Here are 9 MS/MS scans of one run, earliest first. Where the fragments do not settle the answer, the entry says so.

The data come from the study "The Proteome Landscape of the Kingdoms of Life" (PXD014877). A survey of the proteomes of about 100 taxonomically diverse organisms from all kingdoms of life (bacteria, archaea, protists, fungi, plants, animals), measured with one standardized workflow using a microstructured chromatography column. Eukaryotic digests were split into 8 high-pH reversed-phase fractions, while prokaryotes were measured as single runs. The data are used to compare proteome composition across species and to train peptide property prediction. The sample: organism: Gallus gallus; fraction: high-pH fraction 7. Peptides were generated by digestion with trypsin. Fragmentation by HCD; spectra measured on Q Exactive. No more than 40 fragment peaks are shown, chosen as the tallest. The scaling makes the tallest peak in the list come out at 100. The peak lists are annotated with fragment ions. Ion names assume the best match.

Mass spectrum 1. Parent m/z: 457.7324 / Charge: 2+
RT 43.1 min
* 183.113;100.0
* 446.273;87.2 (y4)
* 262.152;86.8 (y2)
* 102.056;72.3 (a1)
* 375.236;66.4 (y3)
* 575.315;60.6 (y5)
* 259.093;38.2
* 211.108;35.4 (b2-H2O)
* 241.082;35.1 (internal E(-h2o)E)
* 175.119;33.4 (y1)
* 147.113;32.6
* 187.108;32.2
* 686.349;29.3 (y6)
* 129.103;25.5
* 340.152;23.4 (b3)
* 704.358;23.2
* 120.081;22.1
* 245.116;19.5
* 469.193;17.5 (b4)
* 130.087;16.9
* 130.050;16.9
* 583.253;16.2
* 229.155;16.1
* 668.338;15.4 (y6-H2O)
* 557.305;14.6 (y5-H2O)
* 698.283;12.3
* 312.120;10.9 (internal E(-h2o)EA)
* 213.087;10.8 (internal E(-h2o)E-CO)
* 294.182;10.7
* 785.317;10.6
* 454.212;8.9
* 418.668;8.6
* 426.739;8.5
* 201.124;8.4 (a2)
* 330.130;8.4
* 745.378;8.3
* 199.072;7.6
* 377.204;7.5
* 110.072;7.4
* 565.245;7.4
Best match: EVE(-h2o)EALSR (prob. 55%); alternatively E(-h2o)VEEALSR (prob. 25%); alternatively EVEE(-h2o)ALSR (prob. 5%)

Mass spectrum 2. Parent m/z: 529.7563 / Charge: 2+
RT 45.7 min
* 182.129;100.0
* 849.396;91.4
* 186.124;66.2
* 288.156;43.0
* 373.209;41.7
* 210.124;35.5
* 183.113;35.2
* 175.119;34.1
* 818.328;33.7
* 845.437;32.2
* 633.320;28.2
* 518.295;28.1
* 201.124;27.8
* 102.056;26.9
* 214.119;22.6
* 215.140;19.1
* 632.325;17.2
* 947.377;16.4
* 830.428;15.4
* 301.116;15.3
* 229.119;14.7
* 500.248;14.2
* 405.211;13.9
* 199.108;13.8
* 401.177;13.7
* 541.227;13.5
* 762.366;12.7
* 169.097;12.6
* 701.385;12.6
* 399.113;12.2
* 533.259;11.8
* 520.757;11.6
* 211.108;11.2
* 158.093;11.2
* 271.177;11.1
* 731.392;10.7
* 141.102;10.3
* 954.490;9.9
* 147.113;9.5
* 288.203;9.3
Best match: no peptide assigned

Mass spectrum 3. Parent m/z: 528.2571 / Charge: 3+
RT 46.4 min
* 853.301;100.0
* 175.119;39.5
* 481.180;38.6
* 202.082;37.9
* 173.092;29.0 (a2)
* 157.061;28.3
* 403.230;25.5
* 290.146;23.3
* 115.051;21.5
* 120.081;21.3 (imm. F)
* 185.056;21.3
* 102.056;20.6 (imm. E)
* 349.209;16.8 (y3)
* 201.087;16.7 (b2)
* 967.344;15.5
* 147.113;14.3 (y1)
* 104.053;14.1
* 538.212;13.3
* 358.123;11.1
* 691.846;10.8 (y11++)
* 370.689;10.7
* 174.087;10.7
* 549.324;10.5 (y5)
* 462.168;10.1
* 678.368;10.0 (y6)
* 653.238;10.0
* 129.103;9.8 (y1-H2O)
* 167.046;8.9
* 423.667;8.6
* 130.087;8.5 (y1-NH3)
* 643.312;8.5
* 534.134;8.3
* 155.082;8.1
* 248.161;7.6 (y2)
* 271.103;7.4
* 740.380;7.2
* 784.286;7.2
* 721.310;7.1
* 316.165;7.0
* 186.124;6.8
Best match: AEFK(cam)NEEETVTTK (prob. 55%); alternatively AEFKNEE(cam)ETVTTK (prob. 10%); alternatively AEFKNE(cam)EETVTTK (prob. 5%)

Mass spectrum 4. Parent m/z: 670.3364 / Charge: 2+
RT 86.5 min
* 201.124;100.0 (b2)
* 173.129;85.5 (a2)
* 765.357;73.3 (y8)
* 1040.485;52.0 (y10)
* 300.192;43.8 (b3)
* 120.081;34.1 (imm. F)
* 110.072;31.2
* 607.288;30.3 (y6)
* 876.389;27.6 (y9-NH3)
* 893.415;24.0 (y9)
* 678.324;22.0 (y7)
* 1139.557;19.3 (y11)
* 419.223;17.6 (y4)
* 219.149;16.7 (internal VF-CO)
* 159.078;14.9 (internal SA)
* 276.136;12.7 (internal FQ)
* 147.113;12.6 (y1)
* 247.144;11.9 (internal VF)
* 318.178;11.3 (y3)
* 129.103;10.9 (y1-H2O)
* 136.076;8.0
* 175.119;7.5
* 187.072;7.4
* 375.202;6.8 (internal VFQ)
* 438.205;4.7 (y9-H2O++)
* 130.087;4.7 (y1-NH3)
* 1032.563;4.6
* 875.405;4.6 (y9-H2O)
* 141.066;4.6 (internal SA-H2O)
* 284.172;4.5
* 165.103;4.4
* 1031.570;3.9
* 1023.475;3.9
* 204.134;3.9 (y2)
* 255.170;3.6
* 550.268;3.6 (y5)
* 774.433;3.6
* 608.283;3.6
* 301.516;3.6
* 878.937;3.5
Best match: SIVFQSAGMTNGK (prob. 99%)
Formula: C57H94N16O19S | Protein's organism: Gallus gallus

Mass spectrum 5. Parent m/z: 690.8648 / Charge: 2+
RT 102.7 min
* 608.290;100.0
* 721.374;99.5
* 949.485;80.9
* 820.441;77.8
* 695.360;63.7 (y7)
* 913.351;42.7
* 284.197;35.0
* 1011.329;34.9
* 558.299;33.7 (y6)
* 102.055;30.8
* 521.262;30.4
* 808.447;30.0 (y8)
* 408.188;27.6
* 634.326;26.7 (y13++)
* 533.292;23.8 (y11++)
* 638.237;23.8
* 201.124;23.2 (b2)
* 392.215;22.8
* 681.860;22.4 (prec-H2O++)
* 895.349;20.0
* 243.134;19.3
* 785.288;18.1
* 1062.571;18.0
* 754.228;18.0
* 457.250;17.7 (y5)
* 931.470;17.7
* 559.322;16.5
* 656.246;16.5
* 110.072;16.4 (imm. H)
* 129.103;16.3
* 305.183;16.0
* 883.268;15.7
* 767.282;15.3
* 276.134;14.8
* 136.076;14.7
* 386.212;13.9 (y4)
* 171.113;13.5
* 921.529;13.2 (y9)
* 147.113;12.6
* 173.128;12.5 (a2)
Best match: LSDGSLLHTAGPGR (prob. 99%)
Formula: C58H97N19O20 | Protein's organism: Gallus gallus

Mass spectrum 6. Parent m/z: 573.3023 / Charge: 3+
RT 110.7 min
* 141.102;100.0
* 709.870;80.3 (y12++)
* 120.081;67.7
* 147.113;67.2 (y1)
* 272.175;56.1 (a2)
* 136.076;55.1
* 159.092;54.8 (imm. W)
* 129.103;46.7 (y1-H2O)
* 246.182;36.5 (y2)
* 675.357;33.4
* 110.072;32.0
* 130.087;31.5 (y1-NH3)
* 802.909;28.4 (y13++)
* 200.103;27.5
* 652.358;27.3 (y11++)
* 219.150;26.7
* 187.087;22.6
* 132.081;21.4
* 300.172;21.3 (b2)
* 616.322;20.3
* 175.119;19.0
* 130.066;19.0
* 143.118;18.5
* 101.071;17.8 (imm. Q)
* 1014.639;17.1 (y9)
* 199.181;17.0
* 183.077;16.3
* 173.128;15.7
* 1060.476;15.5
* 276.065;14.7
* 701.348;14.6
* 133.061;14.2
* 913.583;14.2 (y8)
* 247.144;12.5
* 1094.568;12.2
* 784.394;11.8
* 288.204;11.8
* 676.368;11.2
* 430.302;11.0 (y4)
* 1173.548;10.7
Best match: LWDC(cam)ETGK(cam)QLALVK (prob. 70%)

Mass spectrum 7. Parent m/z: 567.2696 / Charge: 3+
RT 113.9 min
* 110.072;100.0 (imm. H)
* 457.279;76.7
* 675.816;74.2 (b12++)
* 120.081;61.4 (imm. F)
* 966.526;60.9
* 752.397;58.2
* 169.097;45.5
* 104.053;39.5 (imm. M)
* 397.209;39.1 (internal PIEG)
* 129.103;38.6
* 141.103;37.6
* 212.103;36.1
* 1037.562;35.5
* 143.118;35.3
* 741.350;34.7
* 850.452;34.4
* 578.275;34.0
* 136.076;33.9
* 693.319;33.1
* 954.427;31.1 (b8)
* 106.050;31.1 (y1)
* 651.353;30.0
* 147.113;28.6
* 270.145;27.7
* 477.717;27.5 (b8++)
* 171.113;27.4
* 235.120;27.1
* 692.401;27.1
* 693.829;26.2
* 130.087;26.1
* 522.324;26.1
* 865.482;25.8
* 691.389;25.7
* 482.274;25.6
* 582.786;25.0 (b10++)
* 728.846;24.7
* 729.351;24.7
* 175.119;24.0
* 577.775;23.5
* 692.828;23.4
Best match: IAHSFHC(cam)TPIEGMLS (prob. 85%)
Formula: C74H114N20O22S2 | Protein's organism: Gallus gallus

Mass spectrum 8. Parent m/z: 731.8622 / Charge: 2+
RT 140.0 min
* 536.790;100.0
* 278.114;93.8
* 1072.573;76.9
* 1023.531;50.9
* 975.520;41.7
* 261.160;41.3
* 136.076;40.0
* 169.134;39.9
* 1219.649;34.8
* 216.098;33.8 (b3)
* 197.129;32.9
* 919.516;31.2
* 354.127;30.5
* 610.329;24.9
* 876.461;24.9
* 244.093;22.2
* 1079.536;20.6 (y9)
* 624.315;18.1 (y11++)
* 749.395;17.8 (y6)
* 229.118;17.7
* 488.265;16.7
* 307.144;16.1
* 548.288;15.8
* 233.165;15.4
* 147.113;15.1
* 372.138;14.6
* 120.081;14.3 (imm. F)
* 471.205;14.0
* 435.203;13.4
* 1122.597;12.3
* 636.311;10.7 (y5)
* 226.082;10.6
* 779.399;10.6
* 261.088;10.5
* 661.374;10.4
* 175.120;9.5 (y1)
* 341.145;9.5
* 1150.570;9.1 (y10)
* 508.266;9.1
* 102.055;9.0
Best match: SAGPAC(cam)GLLQDAFR (prob. 95%)
Formula: C62H99N19O20S | Protein's organism: Gallus gallus

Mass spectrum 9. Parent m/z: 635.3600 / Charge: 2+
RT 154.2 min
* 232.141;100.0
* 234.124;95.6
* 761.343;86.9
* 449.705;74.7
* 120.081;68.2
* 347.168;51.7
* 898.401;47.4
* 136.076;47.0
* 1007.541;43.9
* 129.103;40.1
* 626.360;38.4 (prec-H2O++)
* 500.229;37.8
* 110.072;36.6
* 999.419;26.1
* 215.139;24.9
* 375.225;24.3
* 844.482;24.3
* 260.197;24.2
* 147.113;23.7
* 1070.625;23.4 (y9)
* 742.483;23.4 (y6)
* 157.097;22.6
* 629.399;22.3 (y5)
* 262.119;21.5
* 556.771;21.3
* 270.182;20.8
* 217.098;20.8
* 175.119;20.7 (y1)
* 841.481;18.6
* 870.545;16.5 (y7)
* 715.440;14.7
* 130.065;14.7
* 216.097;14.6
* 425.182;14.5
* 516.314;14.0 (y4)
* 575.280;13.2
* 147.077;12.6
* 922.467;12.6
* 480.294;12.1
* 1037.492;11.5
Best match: QAAEQLLDIIR (prob. 90%)
Formula: C55H96N16O18 | Protein's organism: Gallus gallus